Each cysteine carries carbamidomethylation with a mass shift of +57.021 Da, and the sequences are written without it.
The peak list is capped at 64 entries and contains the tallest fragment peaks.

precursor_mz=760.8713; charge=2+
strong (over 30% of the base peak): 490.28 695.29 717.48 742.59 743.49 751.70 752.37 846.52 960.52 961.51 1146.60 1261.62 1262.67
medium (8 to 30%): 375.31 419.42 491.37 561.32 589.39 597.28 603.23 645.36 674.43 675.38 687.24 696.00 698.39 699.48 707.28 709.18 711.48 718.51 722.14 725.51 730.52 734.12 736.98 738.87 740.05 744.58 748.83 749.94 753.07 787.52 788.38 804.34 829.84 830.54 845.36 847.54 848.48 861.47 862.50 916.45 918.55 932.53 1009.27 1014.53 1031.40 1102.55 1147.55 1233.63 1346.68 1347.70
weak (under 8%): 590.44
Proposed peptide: MKDWNEQVAMIR [confident, 99%]
PTMs: none | Calculated monoisotopic mass: 1519.7276 Da | Error: +0.3 ppm | Bonds covered: 11 of 11 | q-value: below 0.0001 | Neutral mass: 1519.728 Da
Fragment annotation: y10 at 1261.62 | y8 at 960.52 | y10 13C at 1262.67 | prec-H2O++ at 751.70 | y4 at 490.28 | y6 at 717.48 | y9 at 1146.60 | y7 at 846.52 | y11++ at 695.29 | y8 13C at 961.51 | y9 13C at 1147.55 | y5 at 589.39 | b8 at 1031.40 | y3 at 419.42 | b4 at 561.32 | y4 13C at 491.37 | y7 13C at 847.54 | b10 at 1233.63 | b6 at 804.34 | b9 at 1102.55 | b11 at 1346.68 | b3 at 375.31 | b7 at 932.53 | y6 13C at 718.51 | b8-NH3 at 1014.53 | b11 13C at 1347.70 | y5 13C at 590.44

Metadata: Organism(s): Magallana gigas. Experimental condition: material: gill mitochondria; extract: phosphoprotein-enriched mitochondrial proteins. Digestion protease: trypsin. Fragmented using CID. MS2 resolution: low (0.5 m/z tolerance).